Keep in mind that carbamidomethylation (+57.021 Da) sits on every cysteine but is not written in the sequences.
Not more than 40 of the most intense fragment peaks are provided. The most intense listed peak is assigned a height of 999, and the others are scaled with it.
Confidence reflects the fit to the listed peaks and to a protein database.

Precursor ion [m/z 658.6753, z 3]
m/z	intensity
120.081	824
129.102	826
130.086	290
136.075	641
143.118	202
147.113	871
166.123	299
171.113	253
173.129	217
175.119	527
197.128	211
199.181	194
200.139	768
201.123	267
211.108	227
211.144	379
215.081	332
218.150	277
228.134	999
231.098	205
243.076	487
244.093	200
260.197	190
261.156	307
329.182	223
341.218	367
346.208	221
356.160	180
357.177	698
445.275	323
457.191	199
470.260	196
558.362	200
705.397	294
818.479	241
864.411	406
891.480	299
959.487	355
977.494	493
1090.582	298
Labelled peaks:
| m/z | ion |
|---|---|
| 228.13 | b2 |
| 147.11 | y1 |
| 129.10 | y1-18 |
| 200.14 | a2 |
| 357.18 | b3 |
| 211.14 | int LP |
| 341.22 | int IVQ |
| 445.28 | y4 |
| 705.40 | y6 |
| 130.09 | y1-17 |
| 218.15 | y2 |
| 201.12 | y2-17 |
| 818.48 | y7 |
| 211.11 | b2-17 |
| 329.18 | a3 |
| 346.21 | y3 |
| 231.10 | int TE |
| 244.09 | int NE |
| 558.36 | y5 |
| 457.19 | int PTEE |
| 470.26 | b4 |
Putative peptide: INELPTEETEIM(ox)IVQAK (very strong, 99%)
Mods: oxidation on M12
Elemental formula: C85H144N20O31S
Precursor mass error: +0.7 ppm
Bond coverage: 10 of 16
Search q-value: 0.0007
Source protein: Bromodomain-containing protein 4 (BRD4, O60885)
Species: Homo sapiens
Precursor neutral mass: 1973.004 Da
Order not fixed by the main ion series: I1-N2, P5-E10

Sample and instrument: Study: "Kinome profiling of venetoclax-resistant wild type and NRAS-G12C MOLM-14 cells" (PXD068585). Organism(s): Homo sapiens. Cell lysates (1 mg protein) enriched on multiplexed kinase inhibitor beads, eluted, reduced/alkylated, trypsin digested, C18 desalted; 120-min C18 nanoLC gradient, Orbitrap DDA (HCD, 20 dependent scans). Protease: trypsin. Mass spectrometer Q Exactive HF, fragmentation HCD.